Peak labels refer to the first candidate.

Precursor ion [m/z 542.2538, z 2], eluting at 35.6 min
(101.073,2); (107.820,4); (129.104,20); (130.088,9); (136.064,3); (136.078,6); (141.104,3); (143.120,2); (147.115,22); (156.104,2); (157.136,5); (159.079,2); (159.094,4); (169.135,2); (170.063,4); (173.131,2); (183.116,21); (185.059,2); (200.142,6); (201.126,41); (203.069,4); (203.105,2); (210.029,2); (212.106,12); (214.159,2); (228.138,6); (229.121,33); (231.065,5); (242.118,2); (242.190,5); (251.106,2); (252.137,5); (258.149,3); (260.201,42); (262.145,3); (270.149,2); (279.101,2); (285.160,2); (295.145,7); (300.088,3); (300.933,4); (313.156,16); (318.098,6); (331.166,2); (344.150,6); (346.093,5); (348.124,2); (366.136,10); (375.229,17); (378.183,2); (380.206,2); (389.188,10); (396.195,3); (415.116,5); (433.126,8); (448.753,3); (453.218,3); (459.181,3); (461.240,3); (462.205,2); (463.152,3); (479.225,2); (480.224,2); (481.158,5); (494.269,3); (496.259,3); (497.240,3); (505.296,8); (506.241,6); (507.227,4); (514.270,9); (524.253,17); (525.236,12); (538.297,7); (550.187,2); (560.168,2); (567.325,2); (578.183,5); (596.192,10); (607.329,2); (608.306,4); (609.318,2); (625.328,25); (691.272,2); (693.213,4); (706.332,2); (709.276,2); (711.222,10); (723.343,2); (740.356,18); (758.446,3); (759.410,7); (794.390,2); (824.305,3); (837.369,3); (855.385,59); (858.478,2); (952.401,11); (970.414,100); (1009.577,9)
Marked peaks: 147.115 y1 +K, 260.201 y2 +L, 375.229 y3 +D, 538.297 y4 +Y, 625.328 y5 +S, 740.356 y6 +D, 855.385 y7 +D, 970.414 y8 +D, 229.121 b2 +ID, 344.150 b3 +D, 459.181 b4 +D, 709.276 b6 +SY, 824.305 b7 +D, 129.104 y1-H2O, 130.088 y1-NH3, 242.190 y2-H2O, 608.306 y5-NH3, 837.369 y7-H2O, 952.401 y8-H2O, 691.272 b6-H2O, 201.126 a2, 185.059 internal-DS-H2O, 203.069 internal-DS, 231.065 internal-DD, 251.106 internal-SY, 279.101 internal-YD, 300.088 internal-DDS-H2O, 318.098 internal-DDS, 346.093 internal-DDD, 348.124 internal-DSY-H2O, 366.136 internal-DSY, 433.126 internal-DDDS, 136.078 immonium Y
Top candidate: IDDDSYDLK
Probability: 99%
Modifications: none; Error: +15.0 ppm; Share of listed intensity explained: 61%; Organism: Brochothrix thermosphacta; Observed mass: 1082.493 Da; Stretches of unproven order: none

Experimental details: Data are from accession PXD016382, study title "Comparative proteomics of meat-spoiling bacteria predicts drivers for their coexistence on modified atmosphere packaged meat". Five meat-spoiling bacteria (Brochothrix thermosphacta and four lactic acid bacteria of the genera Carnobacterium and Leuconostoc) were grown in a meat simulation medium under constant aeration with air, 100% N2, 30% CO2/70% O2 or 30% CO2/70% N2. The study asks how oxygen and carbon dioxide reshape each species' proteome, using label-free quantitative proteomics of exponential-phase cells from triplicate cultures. Proteolysis was carried out with trypsin. Mass spectrometer Q Exactive HF-X, fragmentation HCD.